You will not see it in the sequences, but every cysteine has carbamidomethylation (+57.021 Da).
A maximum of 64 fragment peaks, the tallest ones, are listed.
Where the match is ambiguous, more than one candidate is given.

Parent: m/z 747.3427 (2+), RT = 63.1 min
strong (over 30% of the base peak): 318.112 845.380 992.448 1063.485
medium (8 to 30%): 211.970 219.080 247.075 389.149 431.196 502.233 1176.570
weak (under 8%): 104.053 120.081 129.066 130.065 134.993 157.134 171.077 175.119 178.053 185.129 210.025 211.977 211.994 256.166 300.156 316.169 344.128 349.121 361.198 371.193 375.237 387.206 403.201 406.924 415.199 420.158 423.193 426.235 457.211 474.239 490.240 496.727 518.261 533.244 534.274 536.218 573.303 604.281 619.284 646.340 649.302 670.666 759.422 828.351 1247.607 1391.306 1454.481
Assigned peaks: 175.12 is y1 +R; 361.20 is y2 +W; 490.24 is y3 +E; 619.28 is y4 +E; 845.38 is y6 +PE; 423.19 is y6^2; 992.45 is y7 +F; 496.73 is y7^2; 1063.49 is y8 +A; 1176.57 is y9 +L; 1247.61 is y10 +A; 247.08 is b2 +DM; 318.11 is b3 +A; 431.20 is b4 +L; 502.23 is b5 +A; 649.30 is b6 +F; 828.35 is y6-NH3; 219.08 is a2; 403.20 is a4; 474.24 is a5; 157.13 is int(AL-CO); 185.13 is int(AL); 256.17 is int(ALA); 316.17 is int(MAL); 387.21 is int(MALA); 104.05 is imm M; 120.08 is imm F
Candidate peptides:
1. DMALAFPEEEWR (prob. 0.99)
Modifications: none; Elemental formula: C67H96N16O21S; Theoretical neutral mass: 1492.6657 Da; Mass error: +3.5 ppm; Intensity explained: 85%; Protein: Zinc finger and SCAN domain-containing protein 25 (ZSCAN25, Q6NSZ9); Species: Homo sapiens; Precursor neutral mass: 1492.671 Da; Order not shown by the fragments: D1-M2, P7-E8

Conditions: The material is from Homo sapiens. Digestion: trypsin. Fragmentation mode: HCD.